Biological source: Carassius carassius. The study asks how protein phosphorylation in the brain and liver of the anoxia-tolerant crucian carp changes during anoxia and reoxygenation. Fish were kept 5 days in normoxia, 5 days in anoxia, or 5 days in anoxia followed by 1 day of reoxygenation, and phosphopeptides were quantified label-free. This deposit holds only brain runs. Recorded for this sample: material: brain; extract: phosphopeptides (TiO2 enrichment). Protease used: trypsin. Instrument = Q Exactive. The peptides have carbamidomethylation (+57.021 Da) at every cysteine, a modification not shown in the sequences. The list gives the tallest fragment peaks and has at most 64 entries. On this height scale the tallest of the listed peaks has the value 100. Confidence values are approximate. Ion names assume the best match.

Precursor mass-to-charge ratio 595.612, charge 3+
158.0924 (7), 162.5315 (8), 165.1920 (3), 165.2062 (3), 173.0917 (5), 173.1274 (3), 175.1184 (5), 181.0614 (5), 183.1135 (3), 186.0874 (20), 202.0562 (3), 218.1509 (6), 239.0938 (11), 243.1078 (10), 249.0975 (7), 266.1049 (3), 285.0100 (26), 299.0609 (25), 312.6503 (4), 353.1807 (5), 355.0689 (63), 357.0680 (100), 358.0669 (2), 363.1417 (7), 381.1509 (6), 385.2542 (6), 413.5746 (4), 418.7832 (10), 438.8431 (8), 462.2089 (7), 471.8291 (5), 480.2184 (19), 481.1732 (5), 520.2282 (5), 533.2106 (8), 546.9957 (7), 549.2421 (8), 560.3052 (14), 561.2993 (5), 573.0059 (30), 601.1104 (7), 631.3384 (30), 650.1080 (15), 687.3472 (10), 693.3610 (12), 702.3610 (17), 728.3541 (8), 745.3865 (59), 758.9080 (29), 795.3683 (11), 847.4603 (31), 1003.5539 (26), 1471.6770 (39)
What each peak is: 218.1509 (y2), 560.3052 (y5), 631.3384 (y6), 745.3865 (y7), 381.1509 (b3), 480.2184 (b4), 795.3683 (b7), 728.3541 (y7-NH3), 249.0975 (b2-H2O), 363.1417 (b3-H2O), 462.2089 (b4-H2O), 549.2421 (b5-H2O)
Sequence: EHNVSLDNMNADQVAK
How sure: 90%
Alternative assignments: none in contention
Chemical formula: C72H117N23O28S; Calculated mass: 1783.8159 Da; Cleavages seen: 7 of 15; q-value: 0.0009; Protein: NADH dehydrogenase [ubiquinone] 1 alpha subcomplex subunit 2 (LOC113038293, A0A6P6IY82)